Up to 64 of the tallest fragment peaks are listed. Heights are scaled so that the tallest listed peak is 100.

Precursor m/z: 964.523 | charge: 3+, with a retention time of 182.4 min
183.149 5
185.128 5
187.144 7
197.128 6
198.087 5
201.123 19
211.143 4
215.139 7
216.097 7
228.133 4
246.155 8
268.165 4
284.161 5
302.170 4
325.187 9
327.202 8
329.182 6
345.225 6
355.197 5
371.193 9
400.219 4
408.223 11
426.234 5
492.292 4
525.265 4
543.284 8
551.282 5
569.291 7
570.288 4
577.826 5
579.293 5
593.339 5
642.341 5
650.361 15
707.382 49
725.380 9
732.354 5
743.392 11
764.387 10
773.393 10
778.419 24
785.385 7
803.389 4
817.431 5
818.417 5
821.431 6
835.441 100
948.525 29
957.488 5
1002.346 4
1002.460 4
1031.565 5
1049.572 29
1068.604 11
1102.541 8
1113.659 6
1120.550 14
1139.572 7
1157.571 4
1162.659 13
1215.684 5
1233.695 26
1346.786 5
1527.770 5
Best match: TVTSPTGVVDYPINTIALTLGAGGTFVAR
Estimated probability: 99%
Theoretical neutral mass: 2890.5440 Da
Intensity explained: 79%
Protein: Alpha oxoglutarate ferredoxin oxidoreductase, beta subunit (CT0162, Q8KG08)
Position in protein: 146-174
Stretches of unproven order: T1-V2, S4-V8, V9-D10, P12-T15, A28-R29
Peak identities: {"y2": 246.16, "y3": 345.23, "y4": 492.29, "y5": 593.34, "y6": 650.36, "y7": 707.38, "y8": 778.42, "y9": 835.44, "y10": 948.53, "y11": 1049.57, "y12": 1162.66, "y13": 1233.70, "y14": 1346.79, "b2": 201.12, "b3": 302.17, "b8": 743.39, "b10": 957.49, "b11": 1120.55, "y9-H2O": 817.43, "y9-NH3": 818.42, "y11-H2O": 1031.57, "y13-H2O": 1215.68, "b3-H2O": 284.16, "b4-H2O": 371.19, "b6-H2O": 569.29, "b8-H2O": 725.38, "b11-H2O": 1102.54, "b15-H2O": 1527.77, "internal PI-CO": 183.15, "internal IA": 185.13, "internal TI-CO": 187.14, "internal TI-H2O": 197.13, "internal NT-H2O": 198.09, "internal PI": 211.14, "internal TI": 215.14, "internal NT": 216.10, "internal IN": 228.13, "internal PIN": 325.19, "internal INT": 329.18, "internal PTGV": 355.20, "internal NTIA": 400.22, "internal PINT": 426.23}

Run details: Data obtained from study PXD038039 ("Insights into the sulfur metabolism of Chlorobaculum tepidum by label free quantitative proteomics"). The sample comes from Chlorobaculum tepidum TLS. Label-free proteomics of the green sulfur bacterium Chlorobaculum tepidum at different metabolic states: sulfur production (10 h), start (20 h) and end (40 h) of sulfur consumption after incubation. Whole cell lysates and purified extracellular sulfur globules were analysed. The sample: material: whole cell lysate; time: 20 hours post incubation. Proteolysis was carried out with trypsin. The method of fragmentation was HCD.